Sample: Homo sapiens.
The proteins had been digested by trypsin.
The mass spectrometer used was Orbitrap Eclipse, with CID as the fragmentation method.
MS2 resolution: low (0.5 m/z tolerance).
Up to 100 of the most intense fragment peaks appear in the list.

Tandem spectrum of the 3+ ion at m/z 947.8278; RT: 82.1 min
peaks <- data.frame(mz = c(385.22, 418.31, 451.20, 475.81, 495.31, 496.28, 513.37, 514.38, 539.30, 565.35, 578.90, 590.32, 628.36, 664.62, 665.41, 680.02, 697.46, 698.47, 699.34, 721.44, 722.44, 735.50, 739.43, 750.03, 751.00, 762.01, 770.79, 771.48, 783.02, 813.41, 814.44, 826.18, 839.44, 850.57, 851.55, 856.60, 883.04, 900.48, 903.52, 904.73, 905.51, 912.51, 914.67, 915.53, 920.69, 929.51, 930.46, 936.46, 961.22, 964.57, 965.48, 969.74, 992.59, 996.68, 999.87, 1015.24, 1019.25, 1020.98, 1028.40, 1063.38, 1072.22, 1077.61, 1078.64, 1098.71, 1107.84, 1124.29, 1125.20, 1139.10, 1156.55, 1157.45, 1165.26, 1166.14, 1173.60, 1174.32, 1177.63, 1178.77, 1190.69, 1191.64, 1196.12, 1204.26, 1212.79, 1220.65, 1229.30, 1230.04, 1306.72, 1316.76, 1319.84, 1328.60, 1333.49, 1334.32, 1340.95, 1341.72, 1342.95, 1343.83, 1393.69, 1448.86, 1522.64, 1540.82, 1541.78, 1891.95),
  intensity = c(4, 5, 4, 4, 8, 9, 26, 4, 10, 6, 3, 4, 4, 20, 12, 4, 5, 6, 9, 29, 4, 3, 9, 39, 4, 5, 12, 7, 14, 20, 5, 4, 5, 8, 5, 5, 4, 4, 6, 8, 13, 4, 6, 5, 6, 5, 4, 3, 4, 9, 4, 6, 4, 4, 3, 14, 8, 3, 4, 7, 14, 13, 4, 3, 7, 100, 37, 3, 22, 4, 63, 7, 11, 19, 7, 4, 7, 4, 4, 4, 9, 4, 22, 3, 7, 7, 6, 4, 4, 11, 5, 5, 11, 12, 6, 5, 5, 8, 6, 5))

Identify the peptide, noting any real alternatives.
#1 (tmtpro)-IFVGENILEESENLHNADQPLR	very strong

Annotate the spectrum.
y3+ 385.22 | y4+ 513.37 | y5+ 628.36 | y6+ 699.34 | y7+ 813.41 | y8++ 475.81 | y10+ 1177.63 | y11+ 1306.72 | y12+ 1393.69 | y12++ 697.46 | y13+ 1522.64 | y13++ 762.01 | y15++ 883.04 | y17++ 996.68 | y20++ 1139.10 | y21++ 1212.79 | b1+ 418.31 | b2+ 565.35 | b4+ 721.44 | b5+ 850.57 | b6+ 964.57 | b7+ 1077.61 | b7++ 539.30 | b8+ 1190.69 | b9+ 1319.84 | b10+ 1448.86 | b14+ 1891.95 | b15++ 1015.24 | b16++ 1072.22 | b18++ 1165.26 | b19++ 1229.30 | b21++ 1334.32 | y4-H2O+ 495.31 | y4-NH3+ 496.28 | b8-NH3+ 1173.60 | y17+++ or b3+ 664.62 | b18-NH3++ or b18-H2O++ 1156.55 | y4+ isotope 514.38 | b4+ isotope 722.44 | y7+ isotope 814.44 | b6+ isotope 965.48 | b7+ isotope 1078.64 | y10+ isotope 1178.77 | b8+ isotope 1191.64

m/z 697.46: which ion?
m/z 697.46 is y12++: the last 12 residues (SENLHNADQPLR), charge 2+.

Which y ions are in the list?
y3, y4, y5, y6, y7, y8, y10, y11, y12, y13, y15, y17, y20 and y21.

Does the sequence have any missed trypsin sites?
No site was missed.